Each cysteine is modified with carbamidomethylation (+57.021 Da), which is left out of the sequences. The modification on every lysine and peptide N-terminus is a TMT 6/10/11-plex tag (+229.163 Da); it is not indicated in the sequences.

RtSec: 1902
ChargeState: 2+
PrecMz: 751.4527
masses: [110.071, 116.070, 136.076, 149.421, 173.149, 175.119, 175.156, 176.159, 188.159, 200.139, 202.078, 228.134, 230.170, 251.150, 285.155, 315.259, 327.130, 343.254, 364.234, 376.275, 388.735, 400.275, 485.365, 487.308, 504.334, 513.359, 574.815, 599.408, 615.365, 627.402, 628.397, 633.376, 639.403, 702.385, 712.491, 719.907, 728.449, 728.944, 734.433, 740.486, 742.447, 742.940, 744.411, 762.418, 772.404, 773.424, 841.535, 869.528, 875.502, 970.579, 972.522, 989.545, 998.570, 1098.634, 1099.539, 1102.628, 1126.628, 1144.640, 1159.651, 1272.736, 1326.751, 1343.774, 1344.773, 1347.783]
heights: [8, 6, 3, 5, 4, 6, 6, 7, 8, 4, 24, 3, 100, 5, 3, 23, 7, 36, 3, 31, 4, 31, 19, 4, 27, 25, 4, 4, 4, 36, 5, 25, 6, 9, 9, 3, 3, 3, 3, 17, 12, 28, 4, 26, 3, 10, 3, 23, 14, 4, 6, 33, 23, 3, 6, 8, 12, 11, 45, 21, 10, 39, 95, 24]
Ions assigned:
ion	m/z
y1	376.275
y2	504.334
y3	633.376
y4	762.418
y5	875.502
y6	989.545
y7	1102.628
y8	1159.651
b1	343.254
b2	400.275
b3	513.359
b4	627.402
b5	740.486
b6	869.528
b7	998.570
b8	1126.628
y2-NH3	487.308
y3-H2O	615.365
y4-H2O	744.411
y6-NH3	972.522
a1	315.259
a3	485.365
a4	599.408
a5	712.491
a6	841.535
a7	970.579
a8	1098.634
p-H2O²⁺	742.447
p-NH3²⁺	742.940
internal IN-CO	200.139
internal IN	228.134
internal GIN	285.155
cleaved tag	230.170
Shortlist:
- LGINIEEQK - secure
Modified residues: only the fixed ones | Chemical formula: C61[13C]8H118N14[15N]2O20 | Calculated monoisotopic mass: 1500.8917 Da | Precursor mass error: -0.6 ppm | Bond coverage: 8 of 8 | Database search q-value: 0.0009 | Measured neutral mass: 1500.891 Da | Residues the ladder does not order: none

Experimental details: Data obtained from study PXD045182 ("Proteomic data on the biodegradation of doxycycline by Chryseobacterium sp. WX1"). Sampled organism(s): Chryseobacterium sp. P567. The sample: strain: WX1; material: cells; time: 24 h; medium: doxycycline degradation medium. The protease here was trypsin. Fragmentation: HCD; instrument: Orbitrap Exploris 480.